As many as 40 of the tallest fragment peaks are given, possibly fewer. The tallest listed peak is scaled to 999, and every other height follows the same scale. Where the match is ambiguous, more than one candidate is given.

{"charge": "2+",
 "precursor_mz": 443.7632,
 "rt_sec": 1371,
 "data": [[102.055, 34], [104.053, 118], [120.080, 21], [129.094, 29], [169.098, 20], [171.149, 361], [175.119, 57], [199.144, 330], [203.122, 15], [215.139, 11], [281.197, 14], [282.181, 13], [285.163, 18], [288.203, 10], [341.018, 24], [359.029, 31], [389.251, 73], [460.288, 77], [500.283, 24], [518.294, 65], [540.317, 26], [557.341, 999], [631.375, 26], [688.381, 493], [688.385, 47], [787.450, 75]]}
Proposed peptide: VVMPALTR [confident]
Mods: none
Elemental formula: C39H71N11O10S
Theoretical neutral mass: 885.5106 Da
Error: +1.4 ppm
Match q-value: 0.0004
Neutral mass: 885.512 Da
Residues whose order the peaks leave open: L6-T7
Matched peaks:
y(5)	557.341
y(6)	688.381
a(2)	171.149
b(2)	199.144
imm. M	104.053
y(4)	460.288
y(7)	787.450
y(3)	389.251
y(1)	175.119
y(5)-NH3	540.317
internal-PA	169.098
internal-PAL	282.181
internal-LT	215.139

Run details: Proteolysis was carried out with trypsin.